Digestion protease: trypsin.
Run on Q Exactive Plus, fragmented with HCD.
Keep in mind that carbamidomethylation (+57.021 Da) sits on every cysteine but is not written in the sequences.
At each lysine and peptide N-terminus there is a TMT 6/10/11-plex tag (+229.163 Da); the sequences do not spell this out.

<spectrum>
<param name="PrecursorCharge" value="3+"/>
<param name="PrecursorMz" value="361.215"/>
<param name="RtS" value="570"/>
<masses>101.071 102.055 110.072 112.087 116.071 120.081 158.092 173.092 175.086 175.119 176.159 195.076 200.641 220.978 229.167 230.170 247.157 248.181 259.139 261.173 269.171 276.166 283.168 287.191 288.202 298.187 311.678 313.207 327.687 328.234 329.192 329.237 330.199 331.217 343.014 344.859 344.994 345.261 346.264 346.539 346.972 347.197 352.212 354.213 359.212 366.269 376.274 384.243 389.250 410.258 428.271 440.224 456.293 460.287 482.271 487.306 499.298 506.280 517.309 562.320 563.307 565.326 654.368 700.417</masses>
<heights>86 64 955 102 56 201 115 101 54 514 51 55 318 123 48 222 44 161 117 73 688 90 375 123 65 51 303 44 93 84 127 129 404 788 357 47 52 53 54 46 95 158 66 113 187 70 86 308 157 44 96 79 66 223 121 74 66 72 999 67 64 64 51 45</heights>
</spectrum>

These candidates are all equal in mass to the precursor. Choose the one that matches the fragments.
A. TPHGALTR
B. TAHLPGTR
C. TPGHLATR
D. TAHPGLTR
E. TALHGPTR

Choose A, TPHGALTR.

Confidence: 99%
What each peak is: immonium H (110.072), immonium R-NH3 (112.087), y1-NH3+ (158.092), y1+ (175.119), tag ion (230.170), y2-NH3+ (259.139), y2+ (276.166), b3++ (283.168), b4++ (311.678), y6++ (327.687), b1+ (331.217), b5++ (347.197), y3+ (389.250), b2-H2O+ (410.258), b2+ (428.271), y4+ (460.287), y5-H2O+ (499.298), y5+ (517.309), b3+ (565.326), y6+ (654.368)